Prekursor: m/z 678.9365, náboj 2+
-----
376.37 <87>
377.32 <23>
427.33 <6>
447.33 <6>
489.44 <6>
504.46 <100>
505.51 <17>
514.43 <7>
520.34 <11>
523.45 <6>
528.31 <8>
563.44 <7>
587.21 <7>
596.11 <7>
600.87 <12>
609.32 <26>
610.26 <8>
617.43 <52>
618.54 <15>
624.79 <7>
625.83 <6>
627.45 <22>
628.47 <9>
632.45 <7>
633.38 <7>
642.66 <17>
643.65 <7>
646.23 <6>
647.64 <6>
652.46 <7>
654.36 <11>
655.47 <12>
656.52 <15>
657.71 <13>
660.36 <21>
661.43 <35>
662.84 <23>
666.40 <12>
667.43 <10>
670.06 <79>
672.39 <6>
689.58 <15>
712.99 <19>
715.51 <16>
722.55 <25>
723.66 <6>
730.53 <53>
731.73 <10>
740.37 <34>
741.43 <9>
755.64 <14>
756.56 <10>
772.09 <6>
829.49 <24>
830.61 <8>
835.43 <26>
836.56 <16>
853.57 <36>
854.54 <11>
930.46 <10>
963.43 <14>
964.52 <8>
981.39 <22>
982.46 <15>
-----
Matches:
1. LAELTVLLQK[TMT6plex] (confidence 0.99)
Modifications: a TMT 6/10/11-plex tag on K10
Cleavages seen: 6 of 9
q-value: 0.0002
Protein: SUN domain-containing protein 1 (Sun1, Q9D666)
Position in protein: 508-517
Measured neutral mass: 1355.858 Da
Identified fragments: y(1) (376.37) | y(1) iso1 (377.32) | b(4) (427.33) | y(2) (504.46) | y(2) iso1 (505.51) | b(5) (528.31) | b(6)-H2O (609.32) | b(6)-H2O iso1 (610.26) | y(3) (617.43) | y(3) iso1 (618.54) | b(6) (627.45) | b(6) iso1 (628.47) | prec-H2O^2 (670.06) | b(7)-H2O (722.55) | b(7)-H2O iso1 (723.66) | y(4) (730.53) | y(4) iso1 (731.73) | b(7) (740.37) | b(7) iso1 (741.43) | y(5) (829.49) | y(5) iso1 (830.61) | b(8) (853.57) | b(8) iso1 (854.54) | y(6) (930.46)

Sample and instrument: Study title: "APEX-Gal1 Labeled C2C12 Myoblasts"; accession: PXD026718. The biological source of the sample is Mus musculus. Experimental condition: strain: C2C12; material: myoblast cells; treatment: APEX-galectin-1 proximity labeling; extract: streptavidin enrichment of biotinylated proteins. Proteins were digested with trypsin. Instrument = Orbitrap Fusion; fragmentation = CID. Fragment masses are of low resolution, good to about 0.5 m/z.